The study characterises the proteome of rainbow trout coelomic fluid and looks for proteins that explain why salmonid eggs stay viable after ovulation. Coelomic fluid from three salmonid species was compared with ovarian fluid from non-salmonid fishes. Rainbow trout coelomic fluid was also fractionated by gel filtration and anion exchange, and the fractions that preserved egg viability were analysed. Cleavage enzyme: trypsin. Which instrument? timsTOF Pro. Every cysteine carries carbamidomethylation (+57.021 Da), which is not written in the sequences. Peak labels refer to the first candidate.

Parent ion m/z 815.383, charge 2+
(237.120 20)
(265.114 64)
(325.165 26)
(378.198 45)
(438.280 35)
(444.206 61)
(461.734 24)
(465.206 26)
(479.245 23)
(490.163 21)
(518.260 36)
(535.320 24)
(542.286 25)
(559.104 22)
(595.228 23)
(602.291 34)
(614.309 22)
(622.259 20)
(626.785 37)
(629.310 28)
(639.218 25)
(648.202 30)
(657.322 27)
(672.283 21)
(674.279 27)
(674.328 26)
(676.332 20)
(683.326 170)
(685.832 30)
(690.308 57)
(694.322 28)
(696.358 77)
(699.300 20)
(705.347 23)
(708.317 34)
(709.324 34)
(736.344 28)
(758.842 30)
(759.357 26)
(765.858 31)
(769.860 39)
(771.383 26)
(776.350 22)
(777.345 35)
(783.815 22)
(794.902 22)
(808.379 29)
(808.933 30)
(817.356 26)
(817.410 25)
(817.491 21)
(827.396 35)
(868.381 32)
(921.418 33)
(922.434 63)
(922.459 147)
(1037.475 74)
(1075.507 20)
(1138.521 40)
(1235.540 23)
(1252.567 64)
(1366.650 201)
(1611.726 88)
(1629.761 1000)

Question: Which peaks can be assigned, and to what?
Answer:
m/z 696.358: y5+
m/z 922.459: y7+
m/z 461.734: y7++
m/z 1037.475: y8+
m/z 1138.521: y9+
m/z 1252.567: y10+
m/z 626.785: y10++
m/z 683.326: y11++
m/z 265.114: b2+
m/z 378.198: b3+
m/z 708.317: b6+
m/z 808.379: y6-NH3+
m/z 1235.540: y10-NH3+
m/z 674.328: y11-H2O++
m/z 690.308: b6-H2O+
m/z 237.120: a2+
m/z 1629.761: parent+
m/z 444.206: int. LNTD
m/z 518.260: int. PEKY

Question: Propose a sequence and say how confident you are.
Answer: {"TYLNTDPEKYEEK": "high"}

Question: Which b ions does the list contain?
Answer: b2, b3 and b6.

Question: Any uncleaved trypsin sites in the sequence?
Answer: No cut occurred after K9, so the count is 1.

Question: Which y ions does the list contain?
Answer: y5, y7, y8, y9, y10 and y11.